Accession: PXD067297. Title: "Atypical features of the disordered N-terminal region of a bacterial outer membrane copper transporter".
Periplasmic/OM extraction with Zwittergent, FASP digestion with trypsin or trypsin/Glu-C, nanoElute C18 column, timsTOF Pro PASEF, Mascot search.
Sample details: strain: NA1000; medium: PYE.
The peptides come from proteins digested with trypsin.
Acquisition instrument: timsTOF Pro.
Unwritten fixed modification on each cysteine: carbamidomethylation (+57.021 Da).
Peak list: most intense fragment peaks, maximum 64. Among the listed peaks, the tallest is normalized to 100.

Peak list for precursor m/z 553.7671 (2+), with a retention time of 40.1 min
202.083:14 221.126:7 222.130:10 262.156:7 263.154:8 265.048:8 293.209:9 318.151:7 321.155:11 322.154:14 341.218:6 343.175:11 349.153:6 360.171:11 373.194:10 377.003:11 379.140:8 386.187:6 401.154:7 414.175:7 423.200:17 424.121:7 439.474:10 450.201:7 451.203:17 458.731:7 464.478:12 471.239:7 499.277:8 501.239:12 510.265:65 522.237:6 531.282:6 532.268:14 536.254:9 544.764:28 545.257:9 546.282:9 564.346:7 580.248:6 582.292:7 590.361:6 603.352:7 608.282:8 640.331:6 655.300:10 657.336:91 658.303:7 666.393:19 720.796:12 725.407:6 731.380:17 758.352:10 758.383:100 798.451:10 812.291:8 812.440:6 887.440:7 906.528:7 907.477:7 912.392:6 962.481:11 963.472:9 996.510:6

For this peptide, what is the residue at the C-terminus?
R = arginine.

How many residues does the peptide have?
Residues: 10.

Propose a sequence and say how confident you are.
SGGFTFFTSR - 99%

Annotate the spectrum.
758.383 (y(6)); 657.336 (y(5)); 510.265 (y(4)); 544.764 (p-H2O++); 202.083 (b(3)); 501.239 (y(9)-H2O++); 962.481 (y(8)); 321.155 (a(4)); 545.257 (p-NH3++); 887.440 (y(7)-H2O); 450.201 (b(5)); 262.156 (y(2)); 349.153 (b(4))

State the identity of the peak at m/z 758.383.
Peak m/z 758.383 -> y(6): the last 6 residues (TFFTSR), charge 1+.

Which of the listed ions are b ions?
b3, b4 and b5.

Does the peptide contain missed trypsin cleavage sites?
Count: 0.